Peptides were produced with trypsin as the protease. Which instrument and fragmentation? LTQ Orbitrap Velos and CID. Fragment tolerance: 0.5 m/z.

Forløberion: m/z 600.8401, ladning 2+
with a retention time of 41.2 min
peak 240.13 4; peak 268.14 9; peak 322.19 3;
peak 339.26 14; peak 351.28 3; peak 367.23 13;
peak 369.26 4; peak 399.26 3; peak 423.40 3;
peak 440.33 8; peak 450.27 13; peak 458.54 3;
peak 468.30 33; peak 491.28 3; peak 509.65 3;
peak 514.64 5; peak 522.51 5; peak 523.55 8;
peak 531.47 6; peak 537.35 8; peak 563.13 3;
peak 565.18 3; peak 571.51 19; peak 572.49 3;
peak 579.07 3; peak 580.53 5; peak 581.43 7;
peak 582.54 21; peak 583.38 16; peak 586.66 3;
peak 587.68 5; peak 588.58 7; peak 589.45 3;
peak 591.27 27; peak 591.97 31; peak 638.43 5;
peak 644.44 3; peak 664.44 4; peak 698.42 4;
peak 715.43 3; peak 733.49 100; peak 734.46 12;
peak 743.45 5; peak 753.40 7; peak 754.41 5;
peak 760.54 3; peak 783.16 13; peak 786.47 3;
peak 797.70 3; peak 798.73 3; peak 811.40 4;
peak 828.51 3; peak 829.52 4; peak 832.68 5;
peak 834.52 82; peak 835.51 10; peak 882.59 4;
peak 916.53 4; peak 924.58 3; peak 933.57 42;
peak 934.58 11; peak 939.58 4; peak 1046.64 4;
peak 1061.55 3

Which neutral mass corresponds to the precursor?
1199.666 Da, calculated as (m/z − 1.00728) × 2.

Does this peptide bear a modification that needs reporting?
No, nothing to report.

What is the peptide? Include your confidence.
- GPIVTPVGTGFR (firm, 99%)

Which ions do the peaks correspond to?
{"a3": 240.13, "b3": 268.14, "y2": 322.19, "a4": 339.26, "b4 or y7^2+": 367.23, "a5": 440.33, "b5-H2O": 450.27, "b5": 468.30, "y5": 537.35, "p-H2O^2+": 591.97, "b7": 664.44, "y7-H2O": 715.43, "y7": 733.49, "y7 isotope": 734.46, "y8": 834.52, "y8 isotope": 835.51, "y9-NH3": 916.53, "y9": 933.57, "y9 isotope": 934.58, "y10": 1046.64}

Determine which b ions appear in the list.
b3, b5 and b7.